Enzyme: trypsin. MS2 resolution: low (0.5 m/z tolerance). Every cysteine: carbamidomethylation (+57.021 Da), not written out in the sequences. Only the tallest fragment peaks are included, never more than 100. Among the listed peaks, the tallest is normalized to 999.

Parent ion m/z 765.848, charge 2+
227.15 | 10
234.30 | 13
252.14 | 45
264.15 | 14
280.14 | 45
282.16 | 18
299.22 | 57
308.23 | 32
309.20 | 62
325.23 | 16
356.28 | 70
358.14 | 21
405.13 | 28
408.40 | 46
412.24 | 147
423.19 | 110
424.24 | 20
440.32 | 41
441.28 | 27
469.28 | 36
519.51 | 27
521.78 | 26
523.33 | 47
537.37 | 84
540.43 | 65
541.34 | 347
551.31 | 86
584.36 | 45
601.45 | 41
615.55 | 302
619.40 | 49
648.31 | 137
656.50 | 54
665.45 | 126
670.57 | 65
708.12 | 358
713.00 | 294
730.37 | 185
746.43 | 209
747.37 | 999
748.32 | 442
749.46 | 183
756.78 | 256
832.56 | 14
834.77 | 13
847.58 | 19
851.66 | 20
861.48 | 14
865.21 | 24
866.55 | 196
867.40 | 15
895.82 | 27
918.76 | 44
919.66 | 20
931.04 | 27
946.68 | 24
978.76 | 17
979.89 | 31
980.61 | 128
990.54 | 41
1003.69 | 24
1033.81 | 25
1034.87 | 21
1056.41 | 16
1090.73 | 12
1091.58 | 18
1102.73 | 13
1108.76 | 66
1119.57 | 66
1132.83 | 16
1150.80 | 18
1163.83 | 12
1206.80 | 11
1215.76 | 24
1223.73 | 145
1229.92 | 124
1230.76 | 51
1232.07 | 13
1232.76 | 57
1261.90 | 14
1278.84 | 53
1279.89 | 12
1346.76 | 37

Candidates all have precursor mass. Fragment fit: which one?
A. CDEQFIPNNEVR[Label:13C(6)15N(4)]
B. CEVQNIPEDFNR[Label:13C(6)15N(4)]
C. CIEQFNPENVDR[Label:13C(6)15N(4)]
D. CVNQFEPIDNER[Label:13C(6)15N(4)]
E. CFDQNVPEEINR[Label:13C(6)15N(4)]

Option E, CFDQNVPEEINR[Label:13C(6)15N(4)]. Matched b and y ions: 3 for A, 3 for B, 2 for C, 3 for D and 17 for E.

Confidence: 0.99
Annotation: 299.22 = y2; 412.24 = y3; 541.34 = y4; 670.57 = y5; 866.55 = y7; 980.61 = y8; 1108.76 = y9; 1223.73 = y10; 308.23 = b2; 423.19 = b3; 551.31 = b4; 665.45 = b5; 861.48 = b7; 990.54 = b8; 1119.57 = b9; 1232.76 = b10; 1346.76 = b11; 648.31 = b5-NH3; 746.43 = b6-H2O; 747.37 = b6-NH3; 280.14 = a2; 756.78 = parent-H2O²⁺; 424.24 = b3 iso1; 748.32 = b6-NH3 iso1; 867.40 = y7 iso1